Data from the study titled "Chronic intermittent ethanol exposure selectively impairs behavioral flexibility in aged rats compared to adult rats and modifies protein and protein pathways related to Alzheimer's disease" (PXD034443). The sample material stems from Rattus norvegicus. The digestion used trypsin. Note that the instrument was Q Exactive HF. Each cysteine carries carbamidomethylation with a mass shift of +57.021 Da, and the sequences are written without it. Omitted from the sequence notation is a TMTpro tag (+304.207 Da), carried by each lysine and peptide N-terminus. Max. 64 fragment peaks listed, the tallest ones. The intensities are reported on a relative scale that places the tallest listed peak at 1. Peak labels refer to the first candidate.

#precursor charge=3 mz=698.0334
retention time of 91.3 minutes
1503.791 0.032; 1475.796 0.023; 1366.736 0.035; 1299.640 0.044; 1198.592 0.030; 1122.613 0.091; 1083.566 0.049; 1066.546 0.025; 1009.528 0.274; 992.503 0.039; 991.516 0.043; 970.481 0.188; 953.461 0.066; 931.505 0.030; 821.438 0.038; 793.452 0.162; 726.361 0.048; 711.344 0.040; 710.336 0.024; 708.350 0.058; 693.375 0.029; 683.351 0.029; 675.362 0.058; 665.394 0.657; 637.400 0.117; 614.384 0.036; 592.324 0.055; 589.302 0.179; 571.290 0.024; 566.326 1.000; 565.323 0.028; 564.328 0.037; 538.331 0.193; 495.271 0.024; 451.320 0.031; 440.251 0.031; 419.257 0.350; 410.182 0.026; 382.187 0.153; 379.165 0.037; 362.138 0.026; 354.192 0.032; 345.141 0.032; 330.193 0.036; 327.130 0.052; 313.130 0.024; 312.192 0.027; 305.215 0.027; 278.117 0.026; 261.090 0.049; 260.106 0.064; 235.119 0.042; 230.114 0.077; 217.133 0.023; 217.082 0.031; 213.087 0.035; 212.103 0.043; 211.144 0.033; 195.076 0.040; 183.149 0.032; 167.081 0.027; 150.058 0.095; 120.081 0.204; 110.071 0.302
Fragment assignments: {"y1 +M": 150.058, "y2 +Q": 278.117, "y3 +T": 379.165, "y5 +PL": 589.302, "y6 +H": 726.361, "y8 +PF": 970.481, "y9 +L": 1083.566, "y10 +D": 1198.592, "y11 +T": 1299.640, "b1 +N": 419.257, "b2 +F": 566.326, "b3 +V": 665.394, "b4 +Q": 793.452, "b6 +TD": 1009.528, "b7 +L": 1122.613, "b9 +PF": 1366.736, "b10 +H": 1503.791, "y2-H2O": 260.106, "y2-NH3": 261.090, "y3-NH3": 362.138, "y5-H2O": 571.290, "y6-H2O": 708.350, "y8-NH3": 953.461, "y9-NH3": 1066.546, "b6-H2O": 991.516, "b6-NH3": 992.503, "a2": 538.331, "a3": 637.400, "a10": 1475.796, "internal-LP-CO": 183.149, "internal-LP": 211.144, "internal-QT-H2O": 212.103, "internal-TD": 217.082, "internal-QT": 230.114, "internal-HP": 235.119, "internal-PLT": 312.192, "internal-QTD-H2O": 327.130, "internal-QTD": 345.141, "internal-PFH": 382.187, "internal-PLTQ": 440.251, "internal-LPFH": 495.271, "internal-PFHPL": 592.324, "internal-PFHPLT": 693.375, "immonium H": 110.071, "immonium F": 120.081, "cleaved tag": 305.215}
Interpretation: NFVQTDLPFHPLTQM - 99%
Precursor mass error: -0.0 ppm
Share of listed intensity explained: 90%
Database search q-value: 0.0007
Stretches of unproven order: P8-F9, P11-L12